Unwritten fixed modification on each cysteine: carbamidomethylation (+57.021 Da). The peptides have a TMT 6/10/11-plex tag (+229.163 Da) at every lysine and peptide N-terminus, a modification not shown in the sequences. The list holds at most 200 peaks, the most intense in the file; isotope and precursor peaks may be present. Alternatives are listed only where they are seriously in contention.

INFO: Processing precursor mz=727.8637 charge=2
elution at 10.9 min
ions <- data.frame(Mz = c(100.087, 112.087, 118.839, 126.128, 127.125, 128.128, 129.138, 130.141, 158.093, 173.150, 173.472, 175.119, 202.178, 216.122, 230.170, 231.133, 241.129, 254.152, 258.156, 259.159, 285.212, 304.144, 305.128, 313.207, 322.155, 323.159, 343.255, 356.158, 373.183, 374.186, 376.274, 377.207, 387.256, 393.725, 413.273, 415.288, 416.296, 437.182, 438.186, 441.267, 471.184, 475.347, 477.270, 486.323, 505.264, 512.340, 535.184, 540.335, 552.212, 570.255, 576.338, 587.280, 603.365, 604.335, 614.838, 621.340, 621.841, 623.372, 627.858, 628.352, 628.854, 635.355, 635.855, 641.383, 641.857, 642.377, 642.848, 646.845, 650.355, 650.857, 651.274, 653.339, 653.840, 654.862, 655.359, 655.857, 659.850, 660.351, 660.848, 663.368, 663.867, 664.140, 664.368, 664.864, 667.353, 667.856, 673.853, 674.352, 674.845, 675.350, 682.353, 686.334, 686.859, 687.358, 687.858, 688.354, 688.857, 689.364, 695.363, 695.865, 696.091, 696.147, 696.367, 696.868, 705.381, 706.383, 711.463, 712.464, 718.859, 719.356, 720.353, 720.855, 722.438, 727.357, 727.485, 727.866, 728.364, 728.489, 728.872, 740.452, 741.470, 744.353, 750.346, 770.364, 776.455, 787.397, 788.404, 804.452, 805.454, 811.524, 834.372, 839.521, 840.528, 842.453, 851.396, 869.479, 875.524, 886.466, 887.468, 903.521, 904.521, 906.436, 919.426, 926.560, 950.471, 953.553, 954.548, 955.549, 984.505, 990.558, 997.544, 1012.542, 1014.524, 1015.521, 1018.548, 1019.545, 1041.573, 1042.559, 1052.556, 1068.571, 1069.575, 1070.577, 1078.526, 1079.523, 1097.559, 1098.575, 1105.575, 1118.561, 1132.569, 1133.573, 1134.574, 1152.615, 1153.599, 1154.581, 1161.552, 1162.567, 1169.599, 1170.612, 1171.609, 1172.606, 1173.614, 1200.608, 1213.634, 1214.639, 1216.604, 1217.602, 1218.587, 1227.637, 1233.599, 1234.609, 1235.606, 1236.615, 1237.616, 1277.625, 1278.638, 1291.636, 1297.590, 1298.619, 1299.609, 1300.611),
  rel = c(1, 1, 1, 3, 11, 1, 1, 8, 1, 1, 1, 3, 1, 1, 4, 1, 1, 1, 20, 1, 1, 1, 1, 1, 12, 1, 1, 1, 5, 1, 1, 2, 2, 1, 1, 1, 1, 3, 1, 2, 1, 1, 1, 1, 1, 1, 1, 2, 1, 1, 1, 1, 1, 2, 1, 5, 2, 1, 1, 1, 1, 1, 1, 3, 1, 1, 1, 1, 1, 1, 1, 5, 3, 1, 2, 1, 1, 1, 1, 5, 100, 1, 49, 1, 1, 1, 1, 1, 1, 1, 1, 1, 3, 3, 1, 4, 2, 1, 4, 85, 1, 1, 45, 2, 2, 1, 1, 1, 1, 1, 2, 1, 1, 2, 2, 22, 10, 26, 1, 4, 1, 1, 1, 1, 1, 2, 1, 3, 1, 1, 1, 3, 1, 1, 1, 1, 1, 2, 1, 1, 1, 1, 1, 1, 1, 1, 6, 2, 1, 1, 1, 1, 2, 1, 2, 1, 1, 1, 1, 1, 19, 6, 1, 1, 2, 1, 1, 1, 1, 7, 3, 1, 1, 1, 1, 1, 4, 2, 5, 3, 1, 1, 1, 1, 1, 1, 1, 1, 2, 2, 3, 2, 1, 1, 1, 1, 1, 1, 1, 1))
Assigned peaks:
mz,ion
175.119,y1 +R
322.155,y2 +M(+15.99)
437.182,y3 +D
552.212,y4 +D
651.274,y5 +V
750.346,y6 +V
851.396,y7 +T
950.471,y8 +V
1078.526,y9 +Q
377.207,b1 +M(+15.99)
505.264,b2 +Q
604.335,b3 +V
705.381,b4 +T
804.452,b5 +V
903.521,b6 +V
1018.548,b7 +D
1133.573,b8 +D
158.093,y1-NH3
258.156,y2-CH4SO
304.144,y2-H2O
305.128,y2-NH3
373.183,y3-CH4SO
535.184,y4-NH3
587.280,y5-CH4SO
787.397,y7-CH4SO
834.372,y7-NH3
886.466,y8-CH4SO
1014.524,y9-CH4SO
441.267,b2-CH4SO
540.335,b3-CH4SO
641.383,b4-CH4SO
688.354,b4-NH3
740.452,b5-CH4SO
839.521,b6-CH4SO
954.548,b7-CH4SO
1069.575,b8-CH4SO
1216.604,b9-CH4SO
477.270,a2
576.338,a3
776.455,a5
875.524,a6
990.558,a7
1105.575,a8
695.865,precursor-CH4SO²⁺
718.859,precursor-H2O²⁺
727.866,precursor²⁺
112.087,imm. R-NH3
230.170,intact tag
126.128,tag reporter
127.125,tag reporter
128.128,tag reporter
129.138,tag reporter
130.141,tag reporter
259.159,y2-CH4SO 13C
323.159,y2 13C
374.186,y3-CH4SO 13C
438.186,y3 13C
696.367,precursor-CH4SO²⁺ 13C
696.868,precursor-CH4SO²⁺ 13C2
706.383,b4 13C
719.356,precursor-H2O²⁺ 13C
728.364,precursor²⁺ 13C
728.872,precursor²⁺ 13C2
788.404,y7-CH4SO 13C
805.454,b5 13C
840.528,b6-CH4SO 13C
887.468,y8-CH4SO 13C
904.521,b6 13C
955.549,b7-CH4SO 13C
1015.521,y9-CH4SO 13C
1019.545,b7 13C
1070.577,b8-CH4SO 13C
1079.523,y9 13C
1134.574,b8 13C
1217.602,b9-CH4SO 13C
Top hit: M(+15.99)QVTVVDDM(+15.99)R
Probability: 90%
Mods: oxidation on M1 and oxidation on M9 | Elemental formula: C56[13C]4H104N15[15N]O21S2 | Monoisotopic mass: 1453.7108 Da | Mass error: +1.4 ppm | Share of listed intensity explained: 53% | Cleavages seen: 9 of 9 | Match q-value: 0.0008 | Taxon: Chlamydomonas reinhardtii | Precursor neutral mass: 1453.713 Da | Order not shown by the fragments: none

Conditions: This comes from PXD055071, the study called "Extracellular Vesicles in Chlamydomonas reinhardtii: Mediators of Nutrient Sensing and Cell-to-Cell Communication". The biological material was derived from Chlamydomonas reinhardtii. The study examines extracellular vesicles released by the green microalga Chlamydomonas reinhardtii at different growth stages and under nitrogen depletion. EV proteomes were compared across logarithmic growth, nitrogen depletion and plateau (stationary) stage cultures, each in triplicate. Sample conditions: material: extracellular vesicles from culture medium. Digestion protease: trypsin. Peptides were fragmented with HCD and the spectra were recorded on Orbitrap Fusion.